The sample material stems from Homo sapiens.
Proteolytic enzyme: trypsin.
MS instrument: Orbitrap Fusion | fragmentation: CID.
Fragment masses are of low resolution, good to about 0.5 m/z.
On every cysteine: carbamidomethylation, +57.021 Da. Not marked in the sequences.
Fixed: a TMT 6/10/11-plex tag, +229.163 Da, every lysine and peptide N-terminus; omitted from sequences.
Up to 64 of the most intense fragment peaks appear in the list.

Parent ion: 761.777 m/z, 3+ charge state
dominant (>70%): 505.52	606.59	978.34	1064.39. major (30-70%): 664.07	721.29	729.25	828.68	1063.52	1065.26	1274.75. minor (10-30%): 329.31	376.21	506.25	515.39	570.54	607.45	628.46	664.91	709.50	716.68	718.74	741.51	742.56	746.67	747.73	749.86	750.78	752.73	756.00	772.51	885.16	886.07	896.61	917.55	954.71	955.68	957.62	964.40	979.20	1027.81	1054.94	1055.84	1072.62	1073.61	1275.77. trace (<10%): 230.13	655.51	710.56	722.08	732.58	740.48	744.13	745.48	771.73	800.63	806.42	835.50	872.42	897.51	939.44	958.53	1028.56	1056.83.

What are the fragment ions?
  329.31 b1
  376.21 y1
  505.52 y4++
  515.39 b2
  606.59 y6++
  628.46 b3
  664.07 y7++
  721.29 y8++
  741.51 b4
  756.00 prec-H2O+++
  828.68 y10++
  885.16 y11++
  896.61 y3
  897.51 y3 M+1
  939.44 b6-H2O
  954.71 b12++
  957.62 b6
  958.53 b6 M+1
  978.34 y12++
  1072.62 b7
  1073.61 b7 M+1
  1274.75 b9
  1275.77 b9 M+1

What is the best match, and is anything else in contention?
{"VWILTDDSDIYKK": 0.99}

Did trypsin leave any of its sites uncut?
The count is 1, after K12.

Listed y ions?
y1, y3, y4, y6, y7, y8, y10, y11 and y12.